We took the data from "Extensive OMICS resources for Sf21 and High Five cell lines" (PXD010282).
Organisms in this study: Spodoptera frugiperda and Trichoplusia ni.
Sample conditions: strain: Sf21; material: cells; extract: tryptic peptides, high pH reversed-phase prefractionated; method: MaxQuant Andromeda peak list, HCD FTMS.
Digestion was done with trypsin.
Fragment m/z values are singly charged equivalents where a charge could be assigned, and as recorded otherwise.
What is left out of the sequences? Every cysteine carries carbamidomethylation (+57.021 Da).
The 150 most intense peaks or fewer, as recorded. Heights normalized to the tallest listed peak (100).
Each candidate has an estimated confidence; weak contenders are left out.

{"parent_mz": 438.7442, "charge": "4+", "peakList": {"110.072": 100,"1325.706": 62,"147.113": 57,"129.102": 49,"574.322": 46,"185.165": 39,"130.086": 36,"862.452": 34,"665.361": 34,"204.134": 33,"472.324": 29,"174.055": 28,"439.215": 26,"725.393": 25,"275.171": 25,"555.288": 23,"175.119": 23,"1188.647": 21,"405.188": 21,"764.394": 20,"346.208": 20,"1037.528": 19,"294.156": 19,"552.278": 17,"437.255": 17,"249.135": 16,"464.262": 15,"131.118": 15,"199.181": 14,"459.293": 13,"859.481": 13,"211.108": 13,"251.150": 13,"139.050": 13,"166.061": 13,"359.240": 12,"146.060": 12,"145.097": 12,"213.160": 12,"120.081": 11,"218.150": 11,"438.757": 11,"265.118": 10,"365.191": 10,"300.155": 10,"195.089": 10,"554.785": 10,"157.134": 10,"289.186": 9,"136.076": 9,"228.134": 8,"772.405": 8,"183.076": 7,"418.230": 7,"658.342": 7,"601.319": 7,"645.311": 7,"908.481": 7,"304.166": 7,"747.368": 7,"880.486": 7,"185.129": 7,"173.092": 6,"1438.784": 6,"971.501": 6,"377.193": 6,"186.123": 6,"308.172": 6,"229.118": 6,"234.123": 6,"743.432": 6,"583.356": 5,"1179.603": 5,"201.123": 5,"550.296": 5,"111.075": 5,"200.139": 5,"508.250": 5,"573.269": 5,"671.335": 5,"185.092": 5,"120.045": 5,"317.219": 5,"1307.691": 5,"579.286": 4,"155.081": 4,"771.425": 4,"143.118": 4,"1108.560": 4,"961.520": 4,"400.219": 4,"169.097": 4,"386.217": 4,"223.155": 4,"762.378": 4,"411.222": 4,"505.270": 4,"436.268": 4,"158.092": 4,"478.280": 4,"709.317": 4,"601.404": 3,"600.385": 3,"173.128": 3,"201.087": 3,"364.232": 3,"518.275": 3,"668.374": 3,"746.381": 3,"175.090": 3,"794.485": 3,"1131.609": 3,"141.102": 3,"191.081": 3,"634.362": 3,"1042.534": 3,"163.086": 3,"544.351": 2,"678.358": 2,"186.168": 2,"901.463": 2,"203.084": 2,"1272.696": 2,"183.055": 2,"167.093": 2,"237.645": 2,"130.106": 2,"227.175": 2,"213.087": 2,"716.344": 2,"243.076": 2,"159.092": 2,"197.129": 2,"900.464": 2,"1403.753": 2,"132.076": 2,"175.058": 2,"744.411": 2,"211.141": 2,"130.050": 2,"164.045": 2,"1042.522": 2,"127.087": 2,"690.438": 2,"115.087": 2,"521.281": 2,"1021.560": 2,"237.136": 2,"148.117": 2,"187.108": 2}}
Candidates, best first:
1) (+27.99)-TALIHGGLVHGLHEAAK, 80%
Precursor neutral mass: 1750.948 Da
Assigned peaks:
immonium H	110.072
y13	1325.706
y1	147.113
y1-H2O	129.102
y1-NH3	130.086
y8	862.452
y7	725.393
y5	555.288
y12	1188.647
internal VHG	294.156
y3++	145.097
y2	218.150
internal IHGG	365.191
y3	289.186
internal GGL	228.134
b2-H2O	183.076
y4	418.230
a2	173.092
y14	1438.784
internal IHG	308.172
y2-NH3	201.123
immonium H isotope	111.075
y2-H2O	200.139
y13-H2O	1307.691
y9	961.520
y4-H2O	400.219
b2	201.087
internal LIH	364.232
y6	668.374
b7	678.358
y1-H2O isotope	130.106
b1	130.050
y1 isotope	148.117